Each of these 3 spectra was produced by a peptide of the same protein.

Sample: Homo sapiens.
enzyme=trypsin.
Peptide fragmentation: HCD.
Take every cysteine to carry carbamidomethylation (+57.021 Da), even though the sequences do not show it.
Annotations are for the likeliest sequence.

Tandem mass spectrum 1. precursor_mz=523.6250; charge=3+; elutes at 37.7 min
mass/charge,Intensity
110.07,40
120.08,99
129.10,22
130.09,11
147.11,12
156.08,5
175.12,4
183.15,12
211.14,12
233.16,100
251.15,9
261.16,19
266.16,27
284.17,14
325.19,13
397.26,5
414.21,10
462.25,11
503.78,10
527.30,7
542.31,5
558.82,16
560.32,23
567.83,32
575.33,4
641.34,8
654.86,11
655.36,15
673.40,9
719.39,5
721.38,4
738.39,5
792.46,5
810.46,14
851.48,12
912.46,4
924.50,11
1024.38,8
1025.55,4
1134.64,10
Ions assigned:
147.11: y1
284.17: y2
397.26: y3
560.32: y4
673.40: y5
810.46: y6
924.50: y7
1134.64: y9
567.83: y9^2+
654.86: y11^2+
261.16: b2
129.10: y1-18
130.09: y1-17
266.16: y2-18
542.31: y4-18
719.39: y12-18^2+
233.16: a2
183.15: internal PL-28
211.14: internal PL
251.15: internal HI
325.19: internal PLN
414.21: internal HIY
462.25: internal PLNH
527.30: internal HIYL
575.33: internal PLNHI
738.39: internal PLNHIY
110.07: imm(H)
120.08: imm(F)
655.36: y11^2+ iso1
Best hit: IFSSPLNHIYLHK
Assignment confidence: 99%

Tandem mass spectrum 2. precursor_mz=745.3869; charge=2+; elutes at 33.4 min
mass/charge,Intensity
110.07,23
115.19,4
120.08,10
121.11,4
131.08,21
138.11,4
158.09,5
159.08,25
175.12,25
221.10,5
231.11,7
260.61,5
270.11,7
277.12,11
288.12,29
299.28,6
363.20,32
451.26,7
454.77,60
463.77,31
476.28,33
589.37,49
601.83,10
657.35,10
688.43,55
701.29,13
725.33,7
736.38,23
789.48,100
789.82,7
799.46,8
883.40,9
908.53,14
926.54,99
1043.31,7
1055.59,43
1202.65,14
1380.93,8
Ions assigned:
175.12: y1
363.20: y3
476.28: y4
589.37: y5
688.43: y6
789.48: y7
926.54: y8
463.77: y8^2+
1055.59: y9
1202.65: y10
601.83: y10^2+
159.08: b2
288.12: b3
701.29: b6
158.09: y1-17
908.53: y8-18
454.77: y8-18^2+
657.35: y11-18^2+
270.11: b3-18
883.40: b8-18
131.08: a2
736.38: p-18^2+
277.12: internal Q[+0.9840]F
451.26: internal HTVL
110.07: imm(H)
120.08: imm(F)
Best hit: SAQ[+0.9840]FEHTVLITSR
Assignment confidence: 99%

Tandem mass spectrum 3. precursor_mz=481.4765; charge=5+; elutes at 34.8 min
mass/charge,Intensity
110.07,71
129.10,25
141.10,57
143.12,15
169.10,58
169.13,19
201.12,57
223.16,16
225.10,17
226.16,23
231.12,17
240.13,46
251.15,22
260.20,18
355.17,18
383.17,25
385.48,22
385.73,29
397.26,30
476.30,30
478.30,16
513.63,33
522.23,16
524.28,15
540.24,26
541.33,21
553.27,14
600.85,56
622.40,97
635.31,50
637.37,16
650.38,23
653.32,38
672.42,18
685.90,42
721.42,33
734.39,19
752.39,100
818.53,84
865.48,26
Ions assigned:
260.20: y2
397.26: y3
622.40: y5
818.53: y7
478.30: y8^2+
600.85: y11^2+
650.38: y12^2+
685.90: y13^2+
721.42: y14^2+
513.63: y15^3+
540.24: b5
653.32: b6
752.39: b7
865.48: b8
129.10: y1-18
522.23: b5-18
635.31: b6-18
734.39: b7-18
201.12: a2
141.10: internal PA-28
169.10: internal PA
223.16: internal HI-28
225.10: internal SH
226.16: internal PK
240.13: internal PAA
251.15: internal HI
383.17: internal SSAH
476.30: internal PKHI
672.42: internal PVPKHI
110.07: imm(H)
Best hit: DISHSIVLPAAVSSAHPVPKHIK
Assignment confidence: 99%

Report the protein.
Methionine aminopeptidase 1D, mitochondrial (METAP1D, Q6UB28).

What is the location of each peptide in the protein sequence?
IFSSPLNHIYLHK (18-30), DISHSIVLPAAVSSAHPVPKHIK (47-69), SAQFEHTVLITSR (311-323).

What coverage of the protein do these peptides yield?
covered=49; length=335 residues; coverage=15%